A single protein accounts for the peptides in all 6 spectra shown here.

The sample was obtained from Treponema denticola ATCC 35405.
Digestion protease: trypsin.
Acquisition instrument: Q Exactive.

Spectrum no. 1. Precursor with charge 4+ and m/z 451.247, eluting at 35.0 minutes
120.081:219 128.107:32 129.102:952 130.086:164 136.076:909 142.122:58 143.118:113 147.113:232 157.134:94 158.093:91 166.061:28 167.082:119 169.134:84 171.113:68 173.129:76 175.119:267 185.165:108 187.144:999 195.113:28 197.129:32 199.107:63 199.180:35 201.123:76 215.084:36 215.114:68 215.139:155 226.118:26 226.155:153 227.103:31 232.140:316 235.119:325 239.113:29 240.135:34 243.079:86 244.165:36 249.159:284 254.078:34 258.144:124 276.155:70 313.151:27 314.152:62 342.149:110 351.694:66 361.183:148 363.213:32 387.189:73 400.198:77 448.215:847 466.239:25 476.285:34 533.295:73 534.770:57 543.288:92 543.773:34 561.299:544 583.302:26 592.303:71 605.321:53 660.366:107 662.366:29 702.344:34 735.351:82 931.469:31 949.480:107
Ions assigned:
y1 +K 147.113
y2 +E 276.155
y4 +KE 533.295
y6 +SD 735.351
y8 +TL 949.480
y9 2+ +H 543.773
y10 2+ +P 592.303
b2 +TL 215.139
y1-H2O 129.102
y1-NH3 130.086
y2-H2O 258.144
y3-H2O 387.189
y8-H2O 931.469
y8-H2O 2+ 466.239
y9-H2O 2+ 534.770
y10-H2O 2+ 583.302
b2-H2O 197.129
a2 187.144
internal-KPH 363.213
Imm-Y 136.076
Match: TLYLKPHTLSDKEEK [99%]

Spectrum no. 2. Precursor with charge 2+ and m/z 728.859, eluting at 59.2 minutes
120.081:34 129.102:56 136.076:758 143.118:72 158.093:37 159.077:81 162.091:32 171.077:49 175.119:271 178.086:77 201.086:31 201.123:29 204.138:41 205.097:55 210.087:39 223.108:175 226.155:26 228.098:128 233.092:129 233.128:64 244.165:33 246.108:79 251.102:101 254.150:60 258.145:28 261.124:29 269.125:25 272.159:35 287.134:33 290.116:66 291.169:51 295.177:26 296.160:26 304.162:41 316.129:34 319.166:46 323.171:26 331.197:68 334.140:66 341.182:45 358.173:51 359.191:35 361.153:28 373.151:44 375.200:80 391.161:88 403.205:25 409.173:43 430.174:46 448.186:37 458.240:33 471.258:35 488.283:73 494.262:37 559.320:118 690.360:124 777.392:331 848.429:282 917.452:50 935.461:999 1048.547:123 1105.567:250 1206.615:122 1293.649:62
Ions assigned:
y1 +R 175.119
y2 +E 304.162
y3 +A 375.200
y4 +L 488.283
y5 +A 559.320
y6 +M 690.360
y7 +S 777.392
y8 +A 848.429
y9 +S 935.461
y10 +I 1048.547
y11 +G 1105.567
y12 +T 1206.615
y13 +S 1293.649
b2 +YS 251.102
b4 +TG 409.173
y1-NH3 158.093
y2-NH3 287.134
y3-NH3 358.173
y4-NH3 471.258
y9-H2O 917.452
b2-H2O 233.092
b3-H2O 334.140
b4-H2O 391.161
a2 223.108
internal-TG 159.077
internal-AE 201.086
internal-IS 201.123
internal-STG-H2O 228.098
internal-STG 246.108
internal-TGI-H2O 254.150
internal-GIS 258.145
internal-TGI 272.159
internal-ASM 290.116
internal-STGI 359.191
internal-ASMA 361.153
Imm-Y 136.076
Match: YSTGISASMALAER [99%]

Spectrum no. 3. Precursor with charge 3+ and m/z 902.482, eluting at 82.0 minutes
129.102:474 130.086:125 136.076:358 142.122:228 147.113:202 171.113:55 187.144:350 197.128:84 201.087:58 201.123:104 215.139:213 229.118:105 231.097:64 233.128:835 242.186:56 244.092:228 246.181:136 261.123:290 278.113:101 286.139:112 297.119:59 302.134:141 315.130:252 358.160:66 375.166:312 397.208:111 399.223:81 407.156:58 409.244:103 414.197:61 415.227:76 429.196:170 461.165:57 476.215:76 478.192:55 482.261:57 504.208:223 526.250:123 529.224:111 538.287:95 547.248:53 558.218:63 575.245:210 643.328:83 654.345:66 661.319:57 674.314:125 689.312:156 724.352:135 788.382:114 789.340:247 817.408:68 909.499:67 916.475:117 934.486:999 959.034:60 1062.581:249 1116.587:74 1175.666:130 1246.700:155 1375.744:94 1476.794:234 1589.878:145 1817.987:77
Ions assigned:
y1 +K 147.113
y2 +V 246.181
y3 +Y 409.244
y4 +E 538.287
y6 +GE 724.352
y8 +PL 934.486
y9 +K 1062.581
y10 +L 1175.666
y11 +A 1246.700
y12 +E 1375.744
y13 +T 1476.794
y14 +I 1589.878
y16 +DI 1817.987
y16 2+ 909.499
y17 2+ +V 959.034
b2 +IT 215.139
y1-H2O 129.102
y1-NH3 130.086
y8-H2O 916.475
b2-H2O 197.128
a2 187.144
internal-AV 171.113
internal-EA 201.087
internal-DI-CO 201.123
internal-DI 229.118
internal-TE 231.097
internal-PY-CO 233.128
internal-LK 242.186
internal-NE 244.092
internal-PY 261.123
internal-YN 278.113
internal-AVD 286.139
internal-NEA-H2O 297.119
internal-TEA 302.134
internal-NEA 315.130
internal-PYN 375.166
internal-PLGE 397.208
internal-AVDI 399.223
internal-YNE 407.156
internal-NEAV 414.197
internal-LGEE 429.196
internal-TPYN 476.215
internal-YNEA 478.192
internal-PYNE 504.208
internal-PLGEE 526.250
internal-PYNEA 575.245
internal-PYNEAV 674.314
internal-PLGEEY 689.312
Imm-Y 136.076
Match: ITPYNEAVDIITEALKPLGEEYVK [99%]

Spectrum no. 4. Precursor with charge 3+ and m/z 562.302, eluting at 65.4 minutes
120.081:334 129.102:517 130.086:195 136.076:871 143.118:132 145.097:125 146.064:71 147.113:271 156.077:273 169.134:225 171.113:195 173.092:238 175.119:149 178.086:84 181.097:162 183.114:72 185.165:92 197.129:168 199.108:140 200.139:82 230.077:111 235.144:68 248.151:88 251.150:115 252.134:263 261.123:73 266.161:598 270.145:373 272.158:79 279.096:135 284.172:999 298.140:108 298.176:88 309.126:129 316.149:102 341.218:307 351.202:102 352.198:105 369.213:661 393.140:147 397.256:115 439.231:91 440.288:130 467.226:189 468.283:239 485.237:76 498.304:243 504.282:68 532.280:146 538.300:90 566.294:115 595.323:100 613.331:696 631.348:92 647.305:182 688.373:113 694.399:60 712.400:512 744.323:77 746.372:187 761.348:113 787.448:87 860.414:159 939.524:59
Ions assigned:
y1 +K 147.113
y2 +H 284.172
y3 +I 397.256
y4 +T 498.304
y5 +D 613.331
y6 +V 712.400
y8 +NL 939.524
b2 +VP 197.129
b3 +T 298.176
b4 +A 369.213
b5 +V 468.283
b6 +Y 631.348
b7 +D 746.372
b8 +N 860.414
y1-H2O 129.102
y1-NH3 130.086
y2-H2O 266.161
y5-H2O 595.323
b4-H2O 351.202
a2 169.134
a4 341.218
a5 440.288
internal-AV-CO 143.118
internal-TA-CO 145.097
internal-AV 171.113
internal-TA 173.092
internal-PT-H2O 181.097
internal-PT 199.108
internal-DN 230.077
internal-IH 251.150
internal-PTA-H2O 252.134
internal-PTA 270.145
internal-TAV 272.158
internal-YD 279.096
internal-VDT-H2O 298.140
internal-VDT 316.149
internal-TIH 352.198
internal-YDN 393.140
internal-DTIH 467.226
internal-PTAVY 532.280
internal-PTAVYD 647.305
Imm-Y 136.076
Match: VPTAVYDNLVDTIHK [95%]

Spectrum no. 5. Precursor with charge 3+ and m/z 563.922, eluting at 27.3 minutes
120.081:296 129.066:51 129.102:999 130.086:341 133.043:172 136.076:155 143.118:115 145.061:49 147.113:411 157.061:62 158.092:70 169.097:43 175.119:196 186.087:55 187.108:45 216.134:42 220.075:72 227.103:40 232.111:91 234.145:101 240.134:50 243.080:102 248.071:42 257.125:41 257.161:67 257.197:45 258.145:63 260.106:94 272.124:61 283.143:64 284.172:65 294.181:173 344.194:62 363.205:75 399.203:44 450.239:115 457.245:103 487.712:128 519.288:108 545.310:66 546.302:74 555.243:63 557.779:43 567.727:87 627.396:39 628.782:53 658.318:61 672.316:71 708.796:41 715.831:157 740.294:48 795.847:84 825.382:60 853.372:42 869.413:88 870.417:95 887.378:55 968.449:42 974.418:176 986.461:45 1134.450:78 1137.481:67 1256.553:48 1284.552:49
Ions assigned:
y1 +K 147.113
y2 +F 294.181
y3 +Y 457.245
y7 986.461
y8 2+ +K 557.779
y11 2+ +GGD 672.316
y12 2+ +S 715.831
y13 2+ +C[+57.0215] 795.847
b2 +VC[+57.0215] 260.106
y1-H2O 129.102
y1-NH3 130.086
y4-NH3 555.243
y7-H2O 968.449
a2 232.111
Imm-F 120.081
Imm-C(cam) 133.043
Imm-Y 136.076
Match: VC[+57.0215]SGGDKEREDYFK [99%]

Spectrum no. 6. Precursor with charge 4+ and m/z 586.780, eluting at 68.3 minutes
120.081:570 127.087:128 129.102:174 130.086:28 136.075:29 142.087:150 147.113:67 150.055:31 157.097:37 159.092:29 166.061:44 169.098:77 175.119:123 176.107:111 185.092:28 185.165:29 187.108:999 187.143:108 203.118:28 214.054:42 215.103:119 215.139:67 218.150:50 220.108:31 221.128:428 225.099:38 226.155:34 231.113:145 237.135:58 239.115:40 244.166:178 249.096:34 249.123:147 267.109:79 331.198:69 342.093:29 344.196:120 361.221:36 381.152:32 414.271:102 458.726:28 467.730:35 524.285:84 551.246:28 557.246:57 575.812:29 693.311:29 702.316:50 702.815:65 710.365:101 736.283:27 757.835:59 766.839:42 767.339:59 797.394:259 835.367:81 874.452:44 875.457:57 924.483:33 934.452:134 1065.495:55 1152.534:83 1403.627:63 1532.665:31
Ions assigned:
y1 +R 175.119
y3 +SV 361.221
y4 +Y 524.285
y5 +W 710.365
y6 +S 797.394
y7 +H 934.452
y7 2+ 467.730
y8 +M 1065.495
y9 +S 1152.534
y12 +GGH 1403.627
y12 2+ 702.316
y13 +E 1532.665
y13 2+ 766.839
y14 2+ +H 835.367
y14 3+ 557.246
b2 +DV 215.103
y3-NH3 344.196
y7-H2O 2+ 458.726
y12-H2O 2+ 693.311
y13-H2O 2+ 757.835
a2 187.108
internal-TL-CO 187.143
internal-TL 215.139
internal-FT-CO 221.128
internal-HS 225.099
internal-FT-H2O 231.113
internal-VH 237.135
internal-HE-CO 239.115
internal-HE-H2O 249.096
internal-FT 249.123
internal-HE 267.109
internal-HEGG 381.152
Imm-F 120.081
Imm-Y 136.075
Imm-W 159.092
y12 2+ iso1 702.815
y13 2+ iso1 767.339
Match: DVFTLVHEGGHSMHSWYSVR [99%]

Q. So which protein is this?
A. Oligopeptidase F (pepF, Q73JD6).

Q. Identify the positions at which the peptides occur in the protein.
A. TLYLKPHTLSDKEEK (170-184), VPTAVYDNLVDTIHK (290-304), ITPYNEAVDIITEALKPLGEEYVK (341-364), DVFTLVHEGGHSMHSWYSVR (410-429), YSTGISASMALAER (552-565), VCSGGDKEREDYFK (566-579).

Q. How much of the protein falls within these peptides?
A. They cover 102 of 629 residues (16%).